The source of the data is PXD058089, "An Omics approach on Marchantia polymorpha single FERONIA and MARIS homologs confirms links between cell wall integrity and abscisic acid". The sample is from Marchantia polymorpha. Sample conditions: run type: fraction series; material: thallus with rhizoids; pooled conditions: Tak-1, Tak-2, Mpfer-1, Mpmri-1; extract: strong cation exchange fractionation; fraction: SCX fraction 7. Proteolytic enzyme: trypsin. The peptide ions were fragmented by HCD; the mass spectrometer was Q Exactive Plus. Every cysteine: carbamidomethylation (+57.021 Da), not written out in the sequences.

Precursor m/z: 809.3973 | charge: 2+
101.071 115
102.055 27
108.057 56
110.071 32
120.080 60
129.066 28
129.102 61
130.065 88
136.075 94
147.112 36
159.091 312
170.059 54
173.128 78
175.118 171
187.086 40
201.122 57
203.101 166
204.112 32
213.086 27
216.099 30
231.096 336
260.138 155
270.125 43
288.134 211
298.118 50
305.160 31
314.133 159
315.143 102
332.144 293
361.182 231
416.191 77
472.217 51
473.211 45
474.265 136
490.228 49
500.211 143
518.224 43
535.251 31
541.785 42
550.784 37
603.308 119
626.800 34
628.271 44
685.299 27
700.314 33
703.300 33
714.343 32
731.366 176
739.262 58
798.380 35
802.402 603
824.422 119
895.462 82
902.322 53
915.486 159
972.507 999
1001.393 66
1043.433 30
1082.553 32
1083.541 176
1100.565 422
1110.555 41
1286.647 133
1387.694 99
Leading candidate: TETWQGIAQEIGER
ID confidence: firm, 99%
PTMs: none
Intensity explained: 80%
Precursor neutral mass: 1616.780 Da
Explained peaks:
175.118  y1
361.182  y3
474.265  y4
603.308  y5
731.366  y6
802.402  y7
915.486  y8
972.507  y9
1100.565  y10
550.784  y10++
1286.647  y11
1387.694  y12
231.096  b2
332.144  b3
518.224  b4
703.300  b6
714.343  y6-NH3
1082.553  y10-H2O
1083.541  y10-NH3
541.785  y10-H2O++
213.086  b2-H2O
314.133  b3-H2O
500.211  b4-H2O
628.271  b5-H2O
798.380  b7-H2O
203.101  a2
490.228  a4
260.138  internal TW-CO
270.125  internal TW-H2O
288.134  internal TW
315.143  internal WQ
416.191  internal TWQ
473.211  internal TWQG
101.071  imm. Q
102.055  imm. E
159.091  imm. W